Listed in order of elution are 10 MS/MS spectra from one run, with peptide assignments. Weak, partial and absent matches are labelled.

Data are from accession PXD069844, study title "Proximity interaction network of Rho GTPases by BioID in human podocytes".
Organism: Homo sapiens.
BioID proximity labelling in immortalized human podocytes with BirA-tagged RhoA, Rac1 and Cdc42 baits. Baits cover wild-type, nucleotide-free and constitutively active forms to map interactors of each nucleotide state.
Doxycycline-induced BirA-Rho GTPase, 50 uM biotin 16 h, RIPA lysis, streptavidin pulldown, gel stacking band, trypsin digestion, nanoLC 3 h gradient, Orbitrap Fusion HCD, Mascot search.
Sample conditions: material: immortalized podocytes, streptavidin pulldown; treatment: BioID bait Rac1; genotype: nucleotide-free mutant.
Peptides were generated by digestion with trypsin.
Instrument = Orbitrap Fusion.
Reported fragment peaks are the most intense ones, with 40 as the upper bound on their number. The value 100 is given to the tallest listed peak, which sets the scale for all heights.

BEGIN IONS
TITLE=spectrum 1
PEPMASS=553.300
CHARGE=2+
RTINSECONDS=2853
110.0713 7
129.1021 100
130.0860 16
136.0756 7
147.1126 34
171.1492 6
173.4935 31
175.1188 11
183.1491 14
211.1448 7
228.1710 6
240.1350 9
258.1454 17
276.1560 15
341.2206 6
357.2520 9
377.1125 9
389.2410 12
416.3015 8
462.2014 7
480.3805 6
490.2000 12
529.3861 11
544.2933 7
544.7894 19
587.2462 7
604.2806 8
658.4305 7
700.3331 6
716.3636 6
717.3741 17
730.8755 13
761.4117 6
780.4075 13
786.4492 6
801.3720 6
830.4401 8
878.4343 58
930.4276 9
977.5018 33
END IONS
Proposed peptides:
#1 KVC(+58.01)TNIIEK (0.99)
Chemical formula: C47H84N12O16S; Calculated monoisotopic mass: 1104.5849 Da; From protein: Myoferlin (MYOF, Q9NZM1); Protein positions: 407-415; Taxon: Homo sapiens; Residues the ladder does not order: C3-N5
Fragment assignments:
y1-H2O	129.10
y7	878.43
y1	147.11
y8	977.50
p-NH3²⁺	544.79
b6	717.37
y2-H2O	258.15
y1-NH3	130.09
y2	276.16
y3	389.24
internal-C(+58.01)TNI	490.20
internal-C(+58.01)TN	377.11
b7	830.44
b5	604.28
p-H2O²⁺	544.29
b5-NH3	587.25
b2-NH3	211.14
b2	228.17
internal-NII	341.22
b6-NH3	700.33

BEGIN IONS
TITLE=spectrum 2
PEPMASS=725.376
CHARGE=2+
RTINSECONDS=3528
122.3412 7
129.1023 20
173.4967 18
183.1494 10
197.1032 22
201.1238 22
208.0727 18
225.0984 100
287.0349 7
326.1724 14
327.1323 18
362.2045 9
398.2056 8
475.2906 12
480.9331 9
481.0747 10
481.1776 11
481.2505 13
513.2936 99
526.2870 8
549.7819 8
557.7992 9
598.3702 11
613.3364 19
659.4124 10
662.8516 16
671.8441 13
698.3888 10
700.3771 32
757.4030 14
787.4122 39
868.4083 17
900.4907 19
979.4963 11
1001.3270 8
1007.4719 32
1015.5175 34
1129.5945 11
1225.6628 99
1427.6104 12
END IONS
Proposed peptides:
#1 SHPLDLSPNVQSR (0.90)
Chemical formula: C61H100N20O21; Calculated monoisotopic mass: 1448.7372 Da; From protein: Arf-GAP with SH3 domain, ANK repeat and PH domain-containing protein 1 (ASAP1, Q9ULH1); Protein positions: 1021-1033; Taxon: Homo sapiens; Residues the ladder does not order: S1-H2, P3-L4, P8-R13
Fragment assignments:
b2	225.10
y11	1225.66
y7	787.41
y9	1015.52
y6	700.38
internal-LS	201.12
a2	197.10
y8	900.49
y11²⁺	613.34
internal-PLD	326.17
internal-PLDLS	526.29
internal-SPNV	398.21

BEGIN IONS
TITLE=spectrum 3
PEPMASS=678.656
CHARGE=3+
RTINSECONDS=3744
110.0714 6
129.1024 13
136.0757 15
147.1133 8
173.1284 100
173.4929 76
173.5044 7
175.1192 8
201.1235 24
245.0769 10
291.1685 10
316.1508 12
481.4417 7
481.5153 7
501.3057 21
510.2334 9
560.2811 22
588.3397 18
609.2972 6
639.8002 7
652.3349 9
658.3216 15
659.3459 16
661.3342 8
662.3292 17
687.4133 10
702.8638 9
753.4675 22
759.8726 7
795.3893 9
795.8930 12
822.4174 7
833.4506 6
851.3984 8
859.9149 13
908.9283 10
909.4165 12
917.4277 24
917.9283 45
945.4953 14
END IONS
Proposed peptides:
#1 SLDEADSENKEEVSPLGSK (0.99)
Chemical formula: C83H136N22O37; Calculated monoisotopic mass: 2032.9437 Da; From protein: FYVE, RhoGEF and PH domain-containing protein 6 (FGD6, Q6ZV73); Protein positions: 1197-1215; Taxon: Homo sapiens; Residues the ladder does not order: S1-L2, D6-K10, P15-L16, G17-S18
Fragment assignments:
a2	173.13
y17²⁺ isotope	917.93
b2	201.12
y17²⁺	917.43
y5	501.31
y6	588.34
y9	945.50
y16²⁺	859.91
y1-H2O	129.10
y15²⁺ isotope	795.89
b3	316.15
y3	291.17
internal-DE	245.08
y7	687.41
y15²⁺	795.39
y16-NH3²⁺	851.40
y1	147.11
y14²⁺	759.87

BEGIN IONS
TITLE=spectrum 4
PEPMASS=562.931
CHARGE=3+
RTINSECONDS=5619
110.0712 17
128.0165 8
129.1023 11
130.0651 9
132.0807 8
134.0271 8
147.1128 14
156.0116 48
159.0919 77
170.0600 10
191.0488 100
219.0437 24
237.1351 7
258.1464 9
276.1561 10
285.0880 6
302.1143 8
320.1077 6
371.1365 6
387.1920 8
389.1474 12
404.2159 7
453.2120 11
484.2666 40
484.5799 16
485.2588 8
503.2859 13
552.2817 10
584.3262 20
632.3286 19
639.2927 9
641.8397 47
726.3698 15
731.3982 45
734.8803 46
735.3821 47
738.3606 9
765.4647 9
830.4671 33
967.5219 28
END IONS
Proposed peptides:
#1 GC(+58.01)WDSIHVVEVQEK (0.99)
Chemical formula: C73H111N19O25S; Calculated monoisotopic mass: 1685.7719 Da; From protein: F-actin-capping protein subunit beta (CAPZB, P47756); Protein positions: 146-159; Taxon: Homo sapiens; Residues the ladder does not order: G1-C2, S5-I6
Fragment assignments:
a2	191.05
immonium W	159.09
y11²⁺	641.84
y12²⁺ isotope	735.38
y12²⁺	734.88
y6	731.40
y8²⁺	484.27
y7	830.47
y8	967.52
b2	219.04
y10²⁺	584.33
y5	632.33
immonium H	110.07
y12-NH3²⁺	726.37
y1	147.11
y4	503.29
internal-WDS	389.15
y1-H2O	129.10
internal-DSIH	453.21
y2	276.16
y2-H2O	258.15
y3-NH3	387.19
internal-WD	302.11
y3	404.22
internal-HV	237.14
internal-WDS-H2O	371.14

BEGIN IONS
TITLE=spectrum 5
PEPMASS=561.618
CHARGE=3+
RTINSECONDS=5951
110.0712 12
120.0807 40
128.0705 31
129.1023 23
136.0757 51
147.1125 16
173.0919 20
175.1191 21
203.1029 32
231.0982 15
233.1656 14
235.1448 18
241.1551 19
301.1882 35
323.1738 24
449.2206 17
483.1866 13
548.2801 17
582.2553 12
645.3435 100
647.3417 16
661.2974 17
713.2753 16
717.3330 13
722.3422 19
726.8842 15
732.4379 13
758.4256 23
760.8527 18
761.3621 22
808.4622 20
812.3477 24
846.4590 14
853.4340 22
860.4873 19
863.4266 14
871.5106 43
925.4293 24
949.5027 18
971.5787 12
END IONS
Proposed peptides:
#1 TEDTEHVIIPVC(+58.01)LR (0.99)
Chemical formula: C72H119N19O25S; Calculated monoisotopic mass: 1681.8345 Da; From protein: Ubiquitin carboxyl-terminal hydrolase 15 (USP15, Q9Y4E8); Protein positions: 559-572; Taxon: Homo sapiens; Residues the ladder does not order: T1-E2, D3-H6, C12-L13
Fragment assignments:
y5	645.34
y7	871.51
a2	203.10
b8	925.43
y5²⁺	323.17
b7	812.35
y6	758.43
y1	175.12
y3	449.22
y4	548.28
b6	713.28
b2	231.10
y12²⁺	726.88
internal-DTEH	483.19
immonium H	110.07

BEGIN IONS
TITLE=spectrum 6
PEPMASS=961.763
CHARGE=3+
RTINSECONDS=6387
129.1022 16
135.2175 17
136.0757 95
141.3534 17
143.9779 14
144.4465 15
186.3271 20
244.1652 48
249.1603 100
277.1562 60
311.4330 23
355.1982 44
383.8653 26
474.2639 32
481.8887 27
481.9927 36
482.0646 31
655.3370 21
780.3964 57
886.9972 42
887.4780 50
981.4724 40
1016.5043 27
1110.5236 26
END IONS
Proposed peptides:
#1 YLYADSSKTEEEELDESNPFYEPK (0.60)
Fragment assignments:
a2	249.16
immonium Y	136.08
b2	277.16
y6	780.40
y2	244.17
y3-H2O	355.20
y8	981.47
y9	1110.52
y1-H2O	129.10

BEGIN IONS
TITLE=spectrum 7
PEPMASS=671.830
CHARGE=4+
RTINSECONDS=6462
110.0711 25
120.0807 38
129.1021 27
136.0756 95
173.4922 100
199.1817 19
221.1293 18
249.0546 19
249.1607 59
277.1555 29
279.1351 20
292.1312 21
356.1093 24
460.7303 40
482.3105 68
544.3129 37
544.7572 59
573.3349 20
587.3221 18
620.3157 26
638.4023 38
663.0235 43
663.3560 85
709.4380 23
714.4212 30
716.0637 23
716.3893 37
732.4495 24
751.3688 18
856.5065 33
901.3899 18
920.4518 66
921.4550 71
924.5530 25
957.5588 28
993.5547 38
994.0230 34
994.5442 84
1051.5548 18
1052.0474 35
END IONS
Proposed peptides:
#1 C(+58.01)SYQPTMEGVHTVHVTFAGVPIPR (0.90)
Chemical formula: C119H182N32O35S2; Calculated monoisotopic mass: 2683.2887 Da; From protein: Filamin-A (FLNA, P21333); Protein positions: 444-467; Taxon: Homo sapiens; Residues the ladder does not order: C1-S2, Y3-V15, G19-V20, P21-R24
Fragment assignments:
immonium Y	136.08
y4	482.31
y6	638.40
immonium F	120.08
y8	856.51
y9	957.56
immonium H	110.07
y7	709.44
b2	249.05
Probably mixed in: APEEPNIQVNPLGIPVNSK/3 at m/z 672.70, with y5 544.31, y7 714.42, b7 751.37, y9 924.55

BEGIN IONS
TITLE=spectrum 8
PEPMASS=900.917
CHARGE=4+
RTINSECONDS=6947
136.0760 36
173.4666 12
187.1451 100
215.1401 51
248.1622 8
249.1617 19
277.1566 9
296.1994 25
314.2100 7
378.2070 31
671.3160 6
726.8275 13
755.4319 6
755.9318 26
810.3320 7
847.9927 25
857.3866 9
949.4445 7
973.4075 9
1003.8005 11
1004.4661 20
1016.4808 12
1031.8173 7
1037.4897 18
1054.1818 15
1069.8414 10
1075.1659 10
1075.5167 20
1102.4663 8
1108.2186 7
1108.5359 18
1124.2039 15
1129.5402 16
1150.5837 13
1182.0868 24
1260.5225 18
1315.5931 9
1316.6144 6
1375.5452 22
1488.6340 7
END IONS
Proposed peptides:
#1 TLYLTYC(+58.01)ANHPSAVNVLTEHSEELGEFM(+15.99)ETK (0.60)
Fragment assignments:
a2	187.15
b2	215.14
immonium Y	136.08
b3	378.21
internal-VLT-H2O	296.20
y21²⁺	1182.09
b28³⁺	1075.52
y27³⁺	1037.49
y29³⁺	1129.54
y12²⁺	726.83
y26³⁺	1003.80
y28³⁺	1075.17
y7	857.39
y11	1315.59
y2	248.16
y25³⁺	949.44
internal-VLT	314.21
y5	671.32

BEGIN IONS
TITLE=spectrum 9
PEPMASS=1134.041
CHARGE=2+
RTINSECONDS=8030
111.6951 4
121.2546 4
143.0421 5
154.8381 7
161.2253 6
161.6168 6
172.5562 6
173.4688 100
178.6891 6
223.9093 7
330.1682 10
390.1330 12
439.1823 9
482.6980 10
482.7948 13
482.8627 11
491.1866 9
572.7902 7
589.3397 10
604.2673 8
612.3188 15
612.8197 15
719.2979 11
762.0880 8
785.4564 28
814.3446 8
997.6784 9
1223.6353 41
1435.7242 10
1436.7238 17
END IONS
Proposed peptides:
#1 SELC(+58.01)LDLPDPPEDPVALETR (0.90)
Chemical formula: C97H155N23O37S; Calculated monoisotopic mass: 2266.0675 Da; From protein: KN motif and ankyrin repeat domain-containing protein 2 (KANK2, Q63ZY3); Protein positions: 246-265; Taxon: Homo sapiens; Residues the ladder does not order: S1-L3, P8-D9, P10-D13, P14-V15, A16-R20
Fragment assignments:
y11	1223.64
y7	785.46
y13 isotope	1436.72
y11²⁺	612.32
y11²⁺ isotope	612.82
internal-C(+58.01)LD	390.13
b6	719.30
y13	1435.72
b3	330.17
y5	589.34
internal-DPPE	439.18
b4	491.19
b5	604.27

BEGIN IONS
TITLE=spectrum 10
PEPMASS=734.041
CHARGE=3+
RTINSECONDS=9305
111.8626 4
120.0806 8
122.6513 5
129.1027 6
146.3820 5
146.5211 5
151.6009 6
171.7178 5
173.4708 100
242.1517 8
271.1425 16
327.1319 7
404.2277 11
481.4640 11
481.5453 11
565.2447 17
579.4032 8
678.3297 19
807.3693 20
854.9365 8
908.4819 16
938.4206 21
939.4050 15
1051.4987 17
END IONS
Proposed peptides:
#1 AAQLPNDVVLQIMELC(+58.01)GATR (0.90)
Chemical formula: C93H158N26O31S2; Calculated monoisotopic mass: 2199.1028 Da; From protein: RalBP1-associated Eps domain-containing protein 1 (REPS1, Q96D71); Protein positions: 41-60; Taxon: Homo sapiens; Residues the ladder does not order: A1-Q3, L4-V9, L10-Q11, G17-R20
Fragment assignments:
y8	938.42
y7	807.37
y6	678.33
y9	1051.50
y5	565.24
b3	271.14
b9	908.48
y4	404.23
internal-PND	327.13